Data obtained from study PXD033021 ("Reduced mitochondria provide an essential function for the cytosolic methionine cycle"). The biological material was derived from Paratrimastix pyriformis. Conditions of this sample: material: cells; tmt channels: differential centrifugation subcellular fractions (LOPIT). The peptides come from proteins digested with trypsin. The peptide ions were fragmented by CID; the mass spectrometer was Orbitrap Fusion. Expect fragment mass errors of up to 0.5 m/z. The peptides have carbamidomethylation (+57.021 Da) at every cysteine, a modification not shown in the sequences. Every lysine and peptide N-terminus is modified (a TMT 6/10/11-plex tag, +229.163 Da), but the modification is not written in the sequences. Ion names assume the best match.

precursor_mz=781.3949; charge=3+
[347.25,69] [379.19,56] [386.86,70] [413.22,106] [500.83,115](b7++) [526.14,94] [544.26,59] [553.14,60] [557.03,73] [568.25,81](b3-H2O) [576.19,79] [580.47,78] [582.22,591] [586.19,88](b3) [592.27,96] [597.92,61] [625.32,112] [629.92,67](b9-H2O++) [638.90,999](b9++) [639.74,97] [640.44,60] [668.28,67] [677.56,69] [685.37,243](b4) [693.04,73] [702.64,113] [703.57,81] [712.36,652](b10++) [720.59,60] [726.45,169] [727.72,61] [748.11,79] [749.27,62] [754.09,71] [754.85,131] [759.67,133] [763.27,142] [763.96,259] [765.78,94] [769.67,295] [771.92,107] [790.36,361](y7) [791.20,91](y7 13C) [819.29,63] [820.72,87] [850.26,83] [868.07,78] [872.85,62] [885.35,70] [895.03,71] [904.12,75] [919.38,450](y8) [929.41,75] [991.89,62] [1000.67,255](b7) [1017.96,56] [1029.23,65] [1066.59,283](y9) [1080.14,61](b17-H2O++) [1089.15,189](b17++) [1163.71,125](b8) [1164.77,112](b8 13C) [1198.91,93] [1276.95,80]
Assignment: VEQVSLDYLFEPGEELVM(ox)
Match confidence: confident, 99%
Modifications: oxidation on M18 | Elemental formula: C103[13C]4H165N20[15N]O35S | Precursor mass error: +1.1 ppm | Bonds covered: 8 of 17 | Source protein: C2H2-type domain-containing protein (PAPYR_4384, A0ABQ8UMF1) | Observed mass: 2341.163 Da | Cleavage: one end was not made by the enzyme